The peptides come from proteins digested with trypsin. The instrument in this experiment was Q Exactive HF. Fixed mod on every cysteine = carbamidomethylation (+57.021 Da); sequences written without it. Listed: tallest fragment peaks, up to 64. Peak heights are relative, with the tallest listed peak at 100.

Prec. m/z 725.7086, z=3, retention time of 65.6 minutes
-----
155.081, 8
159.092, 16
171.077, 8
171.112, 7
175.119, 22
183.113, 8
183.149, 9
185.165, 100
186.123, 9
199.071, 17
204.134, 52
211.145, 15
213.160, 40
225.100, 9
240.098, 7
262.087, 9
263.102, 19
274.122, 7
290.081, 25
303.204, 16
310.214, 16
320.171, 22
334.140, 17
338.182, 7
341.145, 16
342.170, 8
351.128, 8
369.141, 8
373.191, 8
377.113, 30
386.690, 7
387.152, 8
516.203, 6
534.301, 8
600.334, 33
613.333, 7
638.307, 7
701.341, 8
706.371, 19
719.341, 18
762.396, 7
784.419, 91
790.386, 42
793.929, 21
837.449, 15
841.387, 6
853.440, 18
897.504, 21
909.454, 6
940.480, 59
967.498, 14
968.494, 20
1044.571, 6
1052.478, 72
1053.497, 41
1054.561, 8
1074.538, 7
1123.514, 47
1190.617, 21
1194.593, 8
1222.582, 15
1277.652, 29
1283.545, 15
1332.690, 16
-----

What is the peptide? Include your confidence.
VLCESPLVSHISFTGSSAVGK (99%)

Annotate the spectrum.
185.165: a2, 940.480: y10, 204.134: y2, 213.160: b2, 377.113: internal CES, 1277.652: y13, 320.171: internal SHI-H2O, 793.929: y16²⁺, 1190.617: y12, 706.371: y8, 853.440: y9, 303.204: y3, 310.214: internal PLV, 837.449: y17²⁺, 967.498: b9-H2O, 186.123: y2-H2O, 373.191: b3, 534.301: internal PLVSH, 338.182: internal SHI

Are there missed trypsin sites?
None present.